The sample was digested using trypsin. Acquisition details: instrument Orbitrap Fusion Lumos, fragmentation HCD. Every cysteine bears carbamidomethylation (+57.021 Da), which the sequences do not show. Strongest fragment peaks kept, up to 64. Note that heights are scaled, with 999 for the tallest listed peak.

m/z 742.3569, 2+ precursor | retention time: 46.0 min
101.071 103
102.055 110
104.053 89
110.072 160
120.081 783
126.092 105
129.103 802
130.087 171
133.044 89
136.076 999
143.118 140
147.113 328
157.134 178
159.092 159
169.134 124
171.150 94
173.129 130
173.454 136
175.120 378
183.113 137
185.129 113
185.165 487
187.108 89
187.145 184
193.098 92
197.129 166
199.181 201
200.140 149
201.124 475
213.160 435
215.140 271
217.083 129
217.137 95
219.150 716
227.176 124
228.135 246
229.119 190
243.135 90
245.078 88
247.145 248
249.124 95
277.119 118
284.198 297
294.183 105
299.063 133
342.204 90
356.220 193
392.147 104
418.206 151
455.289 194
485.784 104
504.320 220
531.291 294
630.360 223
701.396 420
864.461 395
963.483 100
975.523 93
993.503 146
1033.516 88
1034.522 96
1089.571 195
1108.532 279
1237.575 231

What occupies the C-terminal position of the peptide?
R, that is, arginine.

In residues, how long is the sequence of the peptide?
12 amino acid residues.

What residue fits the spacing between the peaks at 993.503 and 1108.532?
That is a gap of 115.029, so it matches aspartate (D) (residue mass 115.027).

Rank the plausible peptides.
1) VFEDEYAVIQDR (prob. 99%)

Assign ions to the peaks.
{"Q immonium": 101.071, "E immonium": 102.055, "F immonium": 120.081, "Y immonium": 136.076, "y_1": 175.120, "a_2": 219.150, "b_2": 247.145, "int. AVI": 284.198, "int. FED": 392.147, "y_3": 418.206, "y_4": 531.291, "y_5": 630.360, "y_6": 701.396, "y_7": 864.461, "y_8": 993.503, "y_9": 1108.532, "y_10": 1237.575}

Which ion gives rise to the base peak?
m/z 136.076 is due to Y immonium, that is, the immonium ion of tyrosine.

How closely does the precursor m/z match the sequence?
The expected m/z is 742.3568, making the error +0.1 ppm.

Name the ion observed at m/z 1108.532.
m/z 1108.532 is y_9: the last 9 residues (DEYAVIQDR), charge 1+.